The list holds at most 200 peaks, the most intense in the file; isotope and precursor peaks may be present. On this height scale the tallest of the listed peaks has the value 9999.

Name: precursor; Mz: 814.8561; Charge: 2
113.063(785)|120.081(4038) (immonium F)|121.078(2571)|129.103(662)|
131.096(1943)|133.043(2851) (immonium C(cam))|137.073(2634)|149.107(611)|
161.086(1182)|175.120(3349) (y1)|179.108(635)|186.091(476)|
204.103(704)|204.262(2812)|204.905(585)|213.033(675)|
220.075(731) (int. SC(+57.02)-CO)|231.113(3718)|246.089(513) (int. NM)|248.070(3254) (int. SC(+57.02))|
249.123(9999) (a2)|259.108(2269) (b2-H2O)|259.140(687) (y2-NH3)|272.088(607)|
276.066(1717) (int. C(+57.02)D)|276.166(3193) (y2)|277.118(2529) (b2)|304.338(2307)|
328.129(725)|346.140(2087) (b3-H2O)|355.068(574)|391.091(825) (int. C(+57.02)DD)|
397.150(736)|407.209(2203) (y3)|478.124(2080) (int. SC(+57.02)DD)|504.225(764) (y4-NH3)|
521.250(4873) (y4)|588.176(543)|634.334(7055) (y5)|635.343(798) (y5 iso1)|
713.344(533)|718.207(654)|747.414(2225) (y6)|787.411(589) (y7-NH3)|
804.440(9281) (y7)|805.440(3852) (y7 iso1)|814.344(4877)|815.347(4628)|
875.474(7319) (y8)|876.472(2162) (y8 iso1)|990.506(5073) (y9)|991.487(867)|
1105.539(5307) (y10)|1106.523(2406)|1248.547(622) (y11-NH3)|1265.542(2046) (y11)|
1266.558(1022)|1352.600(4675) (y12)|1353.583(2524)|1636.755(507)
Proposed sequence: EFSC(+57.02)DDAGLLNMTR - very strong, 99%
Chemical formula: C66H105N19O25S2
Calculated monoisotopic mass: 1627.6970 Da
Precursor error: +0.4 ppm
Intensity explained: 69%
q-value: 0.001
Source protein: AGAP003340-PA (5667483, A7UTC3)
Position in protein: 79-92
Protein's organism: Anopheles gambiae

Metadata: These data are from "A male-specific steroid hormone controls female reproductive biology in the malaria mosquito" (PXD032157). Source species: Anopheles gambiae str. PEST. Protein cleavage by trypsin. Spectra were recorded on Q Exactive HF using HCD fragmentation.